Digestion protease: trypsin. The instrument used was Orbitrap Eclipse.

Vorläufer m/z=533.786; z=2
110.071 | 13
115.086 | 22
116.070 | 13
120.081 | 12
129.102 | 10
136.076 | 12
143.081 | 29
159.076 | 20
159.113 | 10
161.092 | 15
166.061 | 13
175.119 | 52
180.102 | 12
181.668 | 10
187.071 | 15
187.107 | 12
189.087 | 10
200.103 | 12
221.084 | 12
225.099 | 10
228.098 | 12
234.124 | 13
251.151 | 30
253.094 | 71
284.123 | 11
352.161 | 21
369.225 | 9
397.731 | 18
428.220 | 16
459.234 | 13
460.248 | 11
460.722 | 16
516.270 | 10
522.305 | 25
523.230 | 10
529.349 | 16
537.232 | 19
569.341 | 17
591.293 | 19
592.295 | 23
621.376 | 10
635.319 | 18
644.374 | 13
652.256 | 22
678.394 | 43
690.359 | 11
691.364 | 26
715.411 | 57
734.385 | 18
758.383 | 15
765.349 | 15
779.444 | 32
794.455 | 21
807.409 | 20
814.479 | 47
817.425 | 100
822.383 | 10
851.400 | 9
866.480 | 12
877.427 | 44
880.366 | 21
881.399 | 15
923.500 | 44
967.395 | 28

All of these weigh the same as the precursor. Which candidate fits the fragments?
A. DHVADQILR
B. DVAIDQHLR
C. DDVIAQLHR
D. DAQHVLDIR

A. b and y ions matched to peaks: 7 for A, 1 for B, 2 for C and 2 for D.

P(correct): 99%
Fragment annotation:
mz,ion
175.12,y1+
529.35,y4+
644.37,y5+
715.41,y6+
814.48,y7+
253.09,b2+
352.16,b3+
225.10,a2+
110.07,H immonium